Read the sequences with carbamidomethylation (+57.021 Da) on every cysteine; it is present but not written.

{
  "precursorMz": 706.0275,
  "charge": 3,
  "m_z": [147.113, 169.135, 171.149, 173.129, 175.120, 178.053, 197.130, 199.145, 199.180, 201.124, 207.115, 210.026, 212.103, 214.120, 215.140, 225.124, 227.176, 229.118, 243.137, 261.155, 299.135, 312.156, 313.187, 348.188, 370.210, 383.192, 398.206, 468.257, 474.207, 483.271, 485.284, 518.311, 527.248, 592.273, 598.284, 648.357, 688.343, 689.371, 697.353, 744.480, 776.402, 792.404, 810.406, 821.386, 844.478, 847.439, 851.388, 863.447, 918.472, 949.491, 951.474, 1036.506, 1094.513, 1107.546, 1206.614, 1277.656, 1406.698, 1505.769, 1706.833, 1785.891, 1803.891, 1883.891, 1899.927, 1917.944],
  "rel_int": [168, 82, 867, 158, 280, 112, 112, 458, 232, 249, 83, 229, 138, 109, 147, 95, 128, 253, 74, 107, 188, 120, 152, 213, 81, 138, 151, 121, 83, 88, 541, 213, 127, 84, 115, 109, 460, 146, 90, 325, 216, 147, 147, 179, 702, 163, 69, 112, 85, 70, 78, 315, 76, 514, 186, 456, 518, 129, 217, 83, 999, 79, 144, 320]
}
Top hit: VVNPSNVEAVASKDNMLSNK, probability 99%
Modifications: none; Elemental formula: C88H150N26O32S; Calculated mass: 2115.0630 Da; Precursor mass error: -1.1 ppm; Explained intensity: 62%; Cleavages seen: 15 of 19; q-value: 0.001; Protein: Transcription elongation factor SPT5 (SPT5, P27692); Residues: 746-765; Protein's organism: Saccharomyces cerevisiae; Order not fixed by the main ion series: D14-L17
Marked peaks: 1803.89 = y17; 171.15 = a2; 1406.70 = y13; 1107.55 = y10; 688.34 = y6-H2O; 199.15 = b2; 1277.66 = y12; 1917.94 = y18; 1036.51 = y9; 229.12 = int. VE; 201.12 = int. LS; 1706.83 = y16; 348.19 = y3; 299.14 = int. NPS; 1206.61 = y11; 821.39 = y7; 147.11 = y1; 173.13 = int. LS-CO; 313.19 = b3; 398.21 = int. VNPS; 810.41 = y15 2+; 1899.93 = y18-H2O; 212.10 = int. NP; 1505.77 = y14; 527.25 = int. PSNVE; 598.28 = int. PSNVEA; 648.36 = b13 2+; 214.12 = int. VN; 261.16 = y2; 697.35 = b14-NH3 2+; 1785.89 = y17-H2O; 949.49 = y8

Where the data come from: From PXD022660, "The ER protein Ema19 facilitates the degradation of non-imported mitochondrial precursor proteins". Species listed for the study: Chlamydomonas reinhardtii and Saccharomyces cerevisiae. Recorded for this sample: material: cell lysate; medium: full medium with 2% glucose; extract: GFP-Trap co-immunoprecipitation, on-bead tryptic digest. Digestion: trypsin. Instrument for these spectra: Q Exactive HF. The software merged each recognised isotope cluster into one peak at charge 1.